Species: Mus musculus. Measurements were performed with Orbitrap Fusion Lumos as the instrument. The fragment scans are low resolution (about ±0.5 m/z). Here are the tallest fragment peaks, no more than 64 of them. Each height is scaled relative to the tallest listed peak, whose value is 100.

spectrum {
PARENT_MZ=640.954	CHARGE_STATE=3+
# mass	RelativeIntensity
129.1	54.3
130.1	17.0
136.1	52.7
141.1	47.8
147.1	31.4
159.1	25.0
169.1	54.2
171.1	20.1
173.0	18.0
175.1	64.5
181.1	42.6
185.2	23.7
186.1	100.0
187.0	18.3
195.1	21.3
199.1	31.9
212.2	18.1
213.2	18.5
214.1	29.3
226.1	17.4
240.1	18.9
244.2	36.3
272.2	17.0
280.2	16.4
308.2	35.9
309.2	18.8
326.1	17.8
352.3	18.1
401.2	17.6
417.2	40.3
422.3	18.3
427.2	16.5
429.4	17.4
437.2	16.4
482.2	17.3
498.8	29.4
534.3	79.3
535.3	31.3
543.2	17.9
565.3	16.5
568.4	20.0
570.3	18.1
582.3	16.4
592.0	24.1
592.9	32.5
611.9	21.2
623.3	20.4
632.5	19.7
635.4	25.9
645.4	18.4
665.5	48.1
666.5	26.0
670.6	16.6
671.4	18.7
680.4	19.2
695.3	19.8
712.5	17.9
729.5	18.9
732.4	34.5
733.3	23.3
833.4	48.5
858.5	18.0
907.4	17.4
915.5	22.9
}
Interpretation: NVLGHMQQGGS(+79.97)PTPFDR (very likely)
Mods: phosphorylation on S11
Calculated mass: 1919.8349 Da
Share of listed intensity explained: 23%
Bonds covered: 5 of 16
Source protein: ATP-dependent 6-phosphofructokinase, muscle type (Pfkm, P47857)
Location: 657-673
Neutral mass: 1919.840 Da
Stretches of unproven order: N1-V2, L3-S11, P12-T13, F15-D16
Labelled peaks: 175.1 y1 | 437.2 y3 | 534.3 y4 | 732.4 y6 | 214.1 b2 | 272.2 y2-H2O | 915.5 y9-H3PO4 | 645.4 b13-H3PO4 2+ | 186.1 a2 | 535.3 y4 iso1